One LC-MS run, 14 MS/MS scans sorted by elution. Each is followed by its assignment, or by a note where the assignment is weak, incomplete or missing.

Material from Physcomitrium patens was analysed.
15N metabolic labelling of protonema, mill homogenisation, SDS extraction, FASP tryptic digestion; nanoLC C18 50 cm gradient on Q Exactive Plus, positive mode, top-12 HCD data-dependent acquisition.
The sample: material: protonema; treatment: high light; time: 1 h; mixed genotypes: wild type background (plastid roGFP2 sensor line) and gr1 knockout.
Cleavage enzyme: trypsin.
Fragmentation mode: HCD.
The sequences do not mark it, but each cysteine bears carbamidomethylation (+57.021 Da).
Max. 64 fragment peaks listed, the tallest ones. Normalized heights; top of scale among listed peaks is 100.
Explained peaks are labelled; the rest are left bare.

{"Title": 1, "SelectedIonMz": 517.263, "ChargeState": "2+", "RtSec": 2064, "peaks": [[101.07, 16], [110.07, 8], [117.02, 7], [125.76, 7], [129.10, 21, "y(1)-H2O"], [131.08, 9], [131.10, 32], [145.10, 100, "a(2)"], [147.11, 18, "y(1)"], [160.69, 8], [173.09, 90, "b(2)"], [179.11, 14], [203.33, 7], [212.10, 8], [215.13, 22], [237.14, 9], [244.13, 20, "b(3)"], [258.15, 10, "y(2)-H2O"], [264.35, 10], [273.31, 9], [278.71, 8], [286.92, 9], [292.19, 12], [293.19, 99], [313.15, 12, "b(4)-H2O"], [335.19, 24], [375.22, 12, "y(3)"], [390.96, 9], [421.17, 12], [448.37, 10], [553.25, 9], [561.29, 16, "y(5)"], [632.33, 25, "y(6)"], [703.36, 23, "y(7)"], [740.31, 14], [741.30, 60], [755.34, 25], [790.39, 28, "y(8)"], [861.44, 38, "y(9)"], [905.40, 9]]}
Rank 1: TAASAAGEVEK
Probability correct: 99%
Competing matches: n/a
Protein: Rhodanese domain-containing protein (LOC112291749, A0A2K1JG14)
Protein positions: 174-184
Measured neutral mass: 1032.511 Da

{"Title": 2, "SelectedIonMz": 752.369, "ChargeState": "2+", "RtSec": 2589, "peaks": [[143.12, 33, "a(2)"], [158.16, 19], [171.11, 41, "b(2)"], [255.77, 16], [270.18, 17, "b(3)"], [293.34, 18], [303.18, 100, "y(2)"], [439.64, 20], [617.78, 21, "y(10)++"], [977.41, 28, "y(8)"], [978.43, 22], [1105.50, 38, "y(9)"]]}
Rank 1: AVVEKDESEVDQR
Probability correct: 90%
Competing matches: n/a
Protein: Large ribosomal subunit protein uL15/eL18 domain-containing protein (LOC112285823, A0A2K1K7V4)
Protein positions: 66-78
Measured neutral mass: 1502.723 Da

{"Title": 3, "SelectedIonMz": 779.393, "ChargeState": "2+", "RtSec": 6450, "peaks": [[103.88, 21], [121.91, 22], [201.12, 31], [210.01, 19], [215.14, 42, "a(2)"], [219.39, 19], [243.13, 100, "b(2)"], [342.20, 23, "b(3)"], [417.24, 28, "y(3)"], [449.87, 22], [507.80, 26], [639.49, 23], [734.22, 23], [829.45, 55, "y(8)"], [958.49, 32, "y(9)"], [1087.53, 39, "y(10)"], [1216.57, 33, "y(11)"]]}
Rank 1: LEVEEEGNAAVIER
Probability correct: 90%
Competing matches: n/a
Protein: Proteasome subunit alpha type (LOC112293918, A9REG6)
Protein positions: 246-259
Measured neutral mass: 1556.771 Da

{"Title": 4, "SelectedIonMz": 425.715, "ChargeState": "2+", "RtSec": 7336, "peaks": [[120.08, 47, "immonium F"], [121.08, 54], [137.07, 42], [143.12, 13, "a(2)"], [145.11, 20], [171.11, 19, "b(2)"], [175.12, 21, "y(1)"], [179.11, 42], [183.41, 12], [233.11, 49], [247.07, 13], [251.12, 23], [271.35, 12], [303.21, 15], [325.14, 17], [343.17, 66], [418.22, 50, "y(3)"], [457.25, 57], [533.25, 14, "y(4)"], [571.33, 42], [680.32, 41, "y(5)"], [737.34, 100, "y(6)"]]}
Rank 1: IGFDGWR
Probability correct: 99%
Competing matches: n/a
Measured neutral mass: 849.415 Da

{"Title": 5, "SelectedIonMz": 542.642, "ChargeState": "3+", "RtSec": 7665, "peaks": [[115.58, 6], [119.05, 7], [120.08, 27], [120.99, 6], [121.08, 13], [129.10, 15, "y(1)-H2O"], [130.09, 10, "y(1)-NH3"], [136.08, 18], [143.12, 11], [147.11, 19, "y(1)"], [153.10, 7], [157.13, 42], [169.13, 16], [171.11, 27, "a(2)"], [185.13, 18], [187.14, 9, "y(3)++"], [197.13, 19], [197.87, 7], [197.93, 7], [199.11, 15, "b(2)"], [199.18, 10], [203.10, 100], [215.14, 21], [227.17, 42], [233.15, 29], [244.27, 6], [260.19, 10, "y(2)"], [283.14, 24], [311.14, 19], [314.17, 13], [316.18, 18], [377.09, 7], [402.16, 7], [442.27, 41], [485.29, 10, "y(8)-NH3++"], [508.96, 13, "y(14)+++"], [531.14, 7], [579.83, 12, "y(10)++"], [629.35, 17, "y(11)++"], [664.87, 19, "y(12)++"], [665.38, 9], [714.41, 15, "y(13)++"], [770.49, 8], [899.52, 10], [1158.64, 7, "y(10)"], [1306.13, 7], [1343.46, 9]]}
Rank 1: TPVAVGDQLDKELLK
Probability correct: 99%
Competing matches: n/a
Protein: Uncharacterized protein (LOC112288798, A9SYM5)
Protein positions: 138-152
Measured neutral mass: 1624.904 Da

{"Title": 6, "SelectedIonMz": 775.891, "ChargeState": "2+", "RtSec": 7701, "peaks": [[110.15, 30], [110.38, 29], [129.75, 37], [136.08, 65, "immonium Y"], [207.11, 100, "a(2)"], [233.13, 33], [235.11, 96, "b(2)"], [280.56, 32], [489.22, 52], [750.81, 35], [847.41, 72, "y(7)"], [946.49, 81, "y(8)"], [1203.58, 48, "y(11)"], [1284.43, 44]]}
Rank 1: AYLDAAVQDEISQK
Probability correct: 90%
Competing matches: n/a
Protein: W2 domain-containing protein (LOC112282474, A0A2K1KKD7)
Protein positions: 369-382
Measured neutral mass: 1549.767 Da

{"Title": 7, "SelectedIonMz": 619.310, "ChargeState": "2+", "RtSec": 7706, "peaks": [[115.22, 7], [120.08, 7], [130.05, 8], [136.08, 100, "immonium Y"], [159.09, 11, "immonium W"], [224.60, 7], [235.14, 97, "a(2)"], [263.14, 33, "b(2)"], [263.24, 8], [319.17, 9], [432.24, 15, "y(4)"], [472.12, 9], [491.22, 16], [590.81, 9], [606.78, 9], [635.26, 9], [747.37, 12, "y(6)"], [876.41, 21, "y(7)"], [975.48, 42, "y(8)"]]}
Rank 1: YVVEEWGIDK
Probability correct: 90%
Competing matches: n/a
Protein: assimilatory sulfite reductase (ferredoxin) (LOC112281345, A0A2K1KLS5)
Protein positions: 369-378
Measured neutral mass: 1236.605 Da

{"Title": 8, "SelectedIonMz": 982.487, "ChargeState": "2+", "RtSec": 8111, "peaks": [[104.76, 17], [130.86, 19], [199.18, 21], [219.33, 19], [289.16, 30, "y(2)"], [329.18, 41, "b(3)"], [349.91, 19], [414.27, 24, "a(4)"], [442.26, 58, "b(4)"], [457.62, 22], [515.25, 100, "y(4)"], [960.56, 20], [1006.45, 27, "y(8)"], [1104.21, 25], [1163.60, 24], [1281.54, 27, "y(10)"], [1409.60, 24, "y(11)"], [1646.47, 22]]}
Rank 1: LTNLLQQM(+15.99)FSEQPENR
Probability correct: 90%
Competing matches: n/a
Protein: Uncharacterized protein (LOC112285932, A0A2K1K6D3)
Protein positions: 588-603
Measured neutral mass: 1962.959 Da

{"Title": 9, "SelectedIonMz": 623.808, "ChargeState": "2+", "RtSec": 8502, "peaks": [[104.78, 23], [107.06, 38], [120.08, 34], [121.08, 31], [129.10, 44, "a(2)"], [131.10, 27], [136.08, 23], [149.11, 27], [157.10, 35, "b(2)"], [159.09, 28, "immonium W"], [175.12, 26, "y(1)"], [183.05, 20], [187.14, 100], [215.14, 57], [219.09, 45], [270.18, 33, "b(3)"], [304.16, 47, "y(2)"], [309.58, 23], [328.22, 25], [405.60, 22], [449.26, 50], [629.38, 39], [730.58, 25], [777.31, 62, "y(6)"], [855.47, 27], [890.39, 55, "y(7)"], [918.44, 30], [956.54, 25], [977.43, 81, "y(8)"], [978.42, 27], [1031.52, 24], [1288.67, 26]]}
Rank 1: GVLSIDGWDER
Probability correct: 99%
Competing matches: n/a
Protein: CobW C-terminal domain-containing protein (LOC112288554, A0A2K1JVV9)
Protein positions: 436-446
Measured neutral mass: 1245.601 Da

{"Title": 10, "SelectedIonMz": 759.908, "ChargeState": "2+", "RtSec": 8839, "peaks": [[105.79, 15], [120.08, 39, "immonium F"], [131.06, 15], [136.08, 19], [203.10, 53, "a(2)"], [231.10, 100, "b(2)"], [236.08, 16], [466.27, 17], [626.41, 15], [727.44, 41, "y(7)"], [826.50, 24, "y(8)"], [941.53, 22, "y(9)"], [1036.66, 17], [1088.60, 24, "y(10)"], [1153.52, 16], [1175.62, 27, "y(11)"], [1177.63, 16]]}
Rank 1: TEISFDVPATTLPK
Probability correct: 90%
Competing matches: n/a
Protein: Outer envelope pore protein 37, chloroplastic (LOC112279953, A0A2K1KT38)
Protein positions: 125-138
Measured neutral mass: 1517.801 Da

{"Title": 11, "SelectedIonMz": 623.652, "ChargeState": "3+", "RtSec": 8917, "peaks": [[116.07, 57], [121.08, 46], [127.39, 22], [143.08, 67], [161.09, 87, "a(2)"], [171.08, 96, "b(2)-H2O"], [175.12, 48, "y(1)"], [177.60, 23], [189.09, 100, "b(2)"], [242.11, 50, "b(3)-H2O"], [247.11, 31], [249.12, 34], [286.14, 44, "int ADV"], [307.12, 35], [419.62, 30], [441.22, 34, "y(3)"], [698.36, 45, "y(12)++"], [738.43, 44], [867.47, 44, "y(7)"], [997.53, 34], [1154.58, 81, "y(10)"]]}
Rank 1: STADVIQGTEEALLEHR
Probability correct: 90%
Competing matches: n/a
Protein: Uncharacterized protein (LOC112285886, A0A2K1LAP2)
Protein positions: 24-40
Measured neutral mass: 1867.934 Da

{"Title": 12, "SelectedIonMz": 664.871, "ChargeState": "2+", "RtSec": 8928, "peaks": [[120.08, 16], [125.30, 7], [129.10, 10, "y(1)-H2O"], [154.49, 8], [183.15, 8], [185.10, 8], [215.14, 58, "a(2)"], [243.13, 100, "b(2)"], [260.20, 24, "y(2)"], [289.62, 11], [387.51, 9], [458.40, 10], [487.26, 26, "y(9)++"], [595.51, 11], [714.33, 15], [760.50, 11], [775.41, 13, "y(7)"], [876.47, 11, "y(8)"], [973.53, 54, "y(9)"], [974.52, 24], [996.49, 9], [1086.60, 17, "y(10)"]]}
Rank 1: IELPTLSEADLK
Probability correct: 90%
Competing matches: n/a
Measured neutral mass: 1327.727 Da

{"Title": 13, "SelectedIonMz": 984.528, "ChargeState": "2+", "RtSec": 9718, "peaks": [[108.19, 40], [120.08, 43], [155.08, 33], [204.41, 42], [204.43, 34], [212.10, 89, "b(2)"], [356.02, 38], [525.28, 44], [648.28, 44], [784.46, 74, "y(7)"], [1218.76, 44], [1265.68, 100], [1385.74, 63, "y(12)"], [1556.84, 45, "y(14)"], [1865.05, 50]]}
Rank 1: NPSIGNPDLIYPGEQLKL
Probability correct: 60%
Competing matches: n/a
Measured neutral mass: 1967.041 Da

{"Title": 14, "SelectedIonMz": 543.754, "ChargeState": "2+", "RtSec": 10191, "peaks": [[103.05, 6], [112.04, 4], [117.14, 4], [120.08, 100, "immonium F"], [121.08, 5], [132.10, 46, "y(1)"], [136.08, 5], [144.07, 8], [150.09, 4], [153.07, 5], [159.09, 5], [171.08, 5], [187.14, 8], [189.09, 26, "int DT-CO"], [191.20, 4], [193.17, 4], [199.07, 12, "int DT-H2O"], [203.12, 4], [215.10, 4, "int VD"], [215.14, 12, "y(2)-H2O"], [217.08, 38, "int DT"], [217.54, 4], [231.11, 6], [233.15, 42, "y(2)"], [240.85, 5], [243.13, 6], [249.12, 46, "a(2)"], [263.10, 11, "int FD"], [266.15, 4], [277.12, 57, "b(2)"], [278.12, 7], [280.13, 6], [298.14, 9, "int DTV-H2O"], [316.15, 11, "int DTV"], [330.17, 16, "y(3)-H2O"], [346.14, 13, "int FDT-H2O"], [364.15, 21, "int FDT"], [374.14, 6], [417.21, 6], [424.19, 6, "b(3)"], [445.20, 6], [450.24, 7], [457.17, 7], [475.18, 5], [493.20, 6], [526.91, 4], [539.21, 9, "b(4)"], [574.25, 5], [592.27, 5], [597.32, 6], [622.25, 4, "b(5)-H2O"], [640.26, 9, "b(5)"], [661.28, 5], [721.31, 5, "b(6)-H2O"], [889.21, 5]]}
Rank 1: FEFDTVDTL
Probability correct: 99%
Competing matches: n/a
Protein: Ribulose bisphosphate carboxylase large chain (rbcL, P34915)
Protein positions: 467-475
Measured neutral mass: 1085.493 Da